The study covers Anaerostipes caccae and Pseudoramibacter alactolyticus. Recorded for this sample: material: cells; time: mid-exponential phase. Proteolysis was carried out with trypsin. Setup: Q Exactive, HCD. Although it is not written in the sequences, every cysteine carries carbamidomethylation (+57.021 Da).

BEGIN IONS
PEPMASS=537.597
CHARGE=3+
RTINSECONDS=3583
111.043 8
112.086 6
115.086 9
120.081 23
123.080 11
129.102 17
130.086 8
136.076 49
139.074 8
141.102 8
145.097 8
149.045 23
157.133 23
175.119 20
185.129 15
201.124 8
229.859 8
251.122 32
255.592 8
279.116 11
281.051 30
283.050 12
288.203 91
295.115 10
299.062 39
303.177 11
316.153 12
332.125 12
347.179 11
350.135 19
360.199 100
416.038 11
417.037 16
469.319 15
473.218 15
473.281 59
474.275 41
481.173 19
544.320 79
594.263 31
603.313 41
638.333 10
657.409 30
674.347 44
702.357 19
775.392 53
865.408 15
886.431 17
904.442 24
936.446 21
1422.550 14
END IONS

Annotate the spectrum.
y1 175.12 | y2 288.20 | y4 474.28 | y5 603.31 | y6 674.35 | y7 775.39 | y8 904.44 | b2 279.12 | b4 481.17 | b5 594.26 | y8-H2O 886.43 | a2 251.12 | int SDI 316.15 | int FSD-H2O 332.13 | int FSD 350.14 | imm(R-NH3) 112.09 | imm(F) 120.08

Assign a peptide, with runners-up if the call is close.
MFSDIIETAEADLR
Conf.: 0.99

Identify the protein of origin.
Phosphoserine aminotransferase (serC, B0MCE5, Anaerostipes caccae), residues 47 to 60.

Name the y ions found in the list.
y1, y2, y4, y5, y6, y7 and y8.

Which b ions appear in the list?
b2, b4 and b5.

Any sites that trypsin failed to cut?
None were missed.